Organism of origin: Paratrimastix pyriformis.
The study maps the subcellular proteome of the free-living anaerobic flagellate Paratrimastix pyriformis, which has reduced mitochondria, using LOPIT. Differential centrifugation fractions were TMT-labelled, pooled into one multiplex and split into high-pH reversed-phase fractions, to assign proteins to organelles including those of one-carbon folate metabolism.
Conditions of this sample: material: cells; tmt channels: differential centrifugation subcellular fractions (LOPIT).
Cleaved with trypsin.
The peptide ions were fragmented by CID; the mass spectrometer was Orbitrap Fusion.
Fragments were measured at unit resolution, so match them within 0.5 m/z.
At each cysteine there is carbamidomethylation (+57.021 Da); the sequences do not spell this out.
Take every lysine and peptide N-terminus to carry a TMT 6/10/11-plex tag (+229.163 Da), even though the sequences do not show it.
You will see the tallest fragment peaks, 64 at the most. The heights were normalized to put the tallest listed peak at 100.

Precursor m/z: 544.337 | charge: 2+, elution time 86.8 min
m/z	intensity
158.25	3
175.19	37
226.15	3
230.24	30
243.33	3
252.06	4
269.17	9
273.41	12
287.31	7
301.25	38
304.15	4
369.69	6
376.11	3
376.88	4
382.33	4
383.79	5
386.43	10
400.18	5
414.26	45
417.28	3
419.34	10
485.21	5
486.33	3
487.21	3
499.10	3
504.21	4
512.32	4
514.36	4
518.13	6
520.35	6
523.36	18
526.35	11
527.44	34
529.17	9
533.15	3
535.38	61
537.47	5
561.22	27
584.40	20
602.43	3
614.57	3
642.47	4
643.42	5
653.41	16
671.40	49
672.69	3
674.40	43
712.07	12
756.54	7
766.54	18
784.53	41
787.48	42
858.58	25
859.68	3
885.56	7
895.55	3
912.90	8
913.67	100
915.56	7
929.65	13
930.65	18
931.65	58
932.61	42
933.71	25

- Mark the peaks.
  y(1) 175.19
y(2) 304.15
y(3) 417.28
y(4) 504.21
y(5) 561.22
y(6) 674.40
y(7) 787.48
b(1) 301.25
b(2) 414.26
b(3) 527.44
b(4) 584.40
b(5) 671.40
b(6) 784.53
b(7) 913.67
y(3)-NH3 400.18
b(5)-H2O 653.41
b(6)-H2O 766.54
b(7)-H2O 895.55
a(2) 386.43
a(5) 643.42
a(6) 756.54
a(7) 885.56
prec-H2O(2+) 535.38

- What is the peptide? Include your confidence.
  AILGSLER
Assignment confidence: 99%

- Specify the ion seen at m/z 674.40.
  At m/z 674.40: y(6), corresponding to the last 6 residues (LGSLER), charge 1+.

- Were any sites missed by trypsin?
  No, none.

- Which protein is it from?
  threonine--tRNA ligase (PAPYR_30, A0ABQ8UUP6), residues 591 to 598.